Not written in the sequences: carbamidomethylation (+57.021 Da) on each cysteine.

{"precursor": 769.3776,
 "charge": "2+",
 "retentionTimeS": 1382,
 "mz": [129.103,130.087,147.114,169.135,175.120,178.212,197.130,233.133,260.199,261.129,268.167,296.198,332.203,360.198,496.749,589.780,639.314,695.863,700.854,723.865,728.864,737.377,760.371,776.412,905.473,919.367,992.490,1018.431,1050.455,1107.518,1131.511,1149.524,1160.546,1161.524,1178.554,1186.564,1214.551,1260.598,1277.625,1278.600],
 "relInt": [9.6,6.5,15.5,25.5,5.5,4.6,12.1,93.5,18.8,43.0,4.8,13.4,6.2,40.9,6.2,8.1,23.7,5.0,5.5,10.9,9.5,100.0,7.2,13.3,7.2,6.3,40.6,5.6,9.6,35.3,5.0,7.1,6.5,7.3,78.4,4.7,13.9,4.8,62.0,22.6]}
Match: M(ox)IVADSECRAELK [near certain]
Mods: oxidation on M1
Calculated mass: 1536.7276 Da
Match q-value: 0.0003
Measured neutral mass: 1536.741 Da
Peak annotations:
ion	m/z
y1-H2O	129.103
y1-NH3	130.087
y1	147.114
b2-CH4SO	197.130
a2	233.133
y2	260.199
b2	261.129
b3-CH4SO	296.198
a3	332.203
b3	360.198
y8(2+)	496.749
y10(2+)	589.780
y11(2+)	639.314
y12(2+)	695.863
precursor-CH4SO(2+)	737.377
precursor-H2O(2+)	760.371
y6	776.412
y8	992.490
y9	1107.518
y10-H2O	1160.546
y10-NH3	1161.524
y10	1178.554
b11-CH4SO	1214.551
y11-NH3	1260.598
y11	1277.625

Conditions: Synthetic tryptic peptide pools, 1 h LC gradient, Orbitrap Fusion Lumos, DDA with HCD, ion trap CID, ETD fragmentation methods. Recorded for this sample: run type: standard; material: synthetic tryptic peptide pool. Fragmentation type: HCD. Origin: chemical peptide synthesis.